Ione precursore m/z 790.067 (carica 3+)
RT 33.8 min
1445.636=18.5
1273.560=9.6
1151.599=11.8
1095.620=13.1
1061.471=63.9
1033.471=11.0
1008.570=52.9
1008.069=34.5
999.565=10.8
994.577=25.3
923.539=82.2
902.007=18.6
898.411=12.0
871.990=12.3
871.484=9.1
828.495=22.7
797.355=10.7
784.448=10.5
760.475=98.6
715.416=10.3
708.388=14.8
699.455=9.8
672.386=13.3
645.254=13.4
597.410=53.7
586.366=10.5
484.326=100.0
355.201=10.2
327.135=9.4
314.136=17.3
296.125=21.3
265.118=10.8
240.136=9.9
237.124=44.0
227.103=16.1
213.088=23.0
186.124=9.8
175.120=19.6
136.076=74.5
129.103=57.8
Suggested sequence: TYGADHPVGYPDTAYYLPVIR
How sure: very likely, 90%
Modified residues: none | Elemental formula: C111H158N26O32 | Matched intensity: 66% | Cleavages seen: 10 of 20 | Residues the ladder does not order: T1-Y2, G3-G9, P11-D12, P18-I20
Interpreted peaks: {"175.120": "y1", "484.326": "y4", "597.410": "y5", "760.475": "y6", "923.539": "y7", "994.577": "y8", "1095.620": "y9", "265.118": "b2", "898.411": "b9", "1061.471": "b10", "1273.560": "b12", "1445.636": "b14", "237.124": "a2", "1033.471": "a10", "213.088": "internal PD", "296.125": "internal PDT-18", "314.136": "internal PDT", "327.135": "internal YY", "136.076": "Imm-Y"}

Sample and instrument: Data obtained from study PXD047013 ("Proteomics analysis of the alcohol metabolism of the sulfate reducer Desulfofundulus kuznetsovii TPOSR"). The sample comes from Desulfofundulus sp. TPOSR. Sample details: strain: TPOSR (DSM 110707); genome: GCF_011393055.1; material: cells; treatment: lactate (20 mM) as electron donor; time: mid-exponential phase. The protease used was trypsin. Instrument: Orbitrap Exploris 480, HCD.